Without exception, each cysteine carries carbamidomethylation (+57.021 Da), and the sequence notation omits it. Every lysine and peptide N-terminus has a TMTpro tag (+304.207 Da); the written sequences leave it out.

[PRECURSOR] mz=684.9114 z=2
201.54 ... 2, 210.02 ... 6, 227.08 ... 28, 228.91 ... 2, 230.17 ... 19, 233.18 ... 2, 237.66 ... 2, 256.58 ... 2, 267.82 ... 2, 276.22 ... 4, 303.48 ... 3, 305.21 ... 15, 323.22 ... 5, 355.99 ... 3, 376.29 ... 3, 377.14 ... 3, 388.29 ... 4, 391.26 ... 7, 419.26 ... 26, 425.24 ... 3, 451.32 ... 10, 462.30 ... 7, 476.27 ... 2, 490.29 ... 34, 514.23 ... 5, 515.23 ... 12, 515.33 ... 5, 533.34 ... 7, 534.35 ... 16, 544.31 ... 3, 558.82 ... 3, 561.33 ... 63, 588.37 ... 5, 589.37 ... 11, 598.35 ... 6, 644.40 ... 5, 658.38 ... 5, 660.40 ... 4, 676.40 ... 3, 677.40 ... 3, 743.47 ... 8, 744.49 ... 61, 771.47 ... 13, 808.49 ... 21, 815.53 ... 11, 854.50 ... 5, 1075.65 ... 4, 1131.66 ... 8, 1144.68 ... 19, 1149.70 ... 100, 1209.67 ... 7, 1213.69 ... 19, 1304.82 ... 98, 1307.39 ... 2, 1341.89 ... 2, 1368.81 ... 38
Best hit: NAAPLM(+15.99)K
Assignment confidence: almost certain
Elemental formula: C48[13C]14H107N11[15N]4O16S | Theoretical neutral mass: 1367.8092 Da | Share of listed intensity explained: 47% | Bonds covered: 6 of 6 | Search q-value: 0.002 | Measured neutral mass: 1367.808 Da | Order not fixed by the main ion series: none
Explained peaks: 305.21 is whole tag; 391.26 is a1; 419.26 is b1; 451.32 is y1; 462.30 is a2; 490.29 is b2; 533.34 is a3; 534.35 is y2-CH4SO; 544.31 is b3-NH3; 561.33 is b3; 598.35 is y2; 658.38 is b4; 676.40 is parent-NH3++; 743.47 is a5; 744.49 is y4-CH4SO; 771.47 is b5; 808.49 is y4; 815.53 is y5-CH4SO; 854.50 is b6-CH4SO; 1368.81 is parent

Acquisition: Protein digestion was performed with trypsin. Acquisition was done on Orbitrap Exploris 480. Fragments with a clear isotope pattern were recalculated as singly charged ions.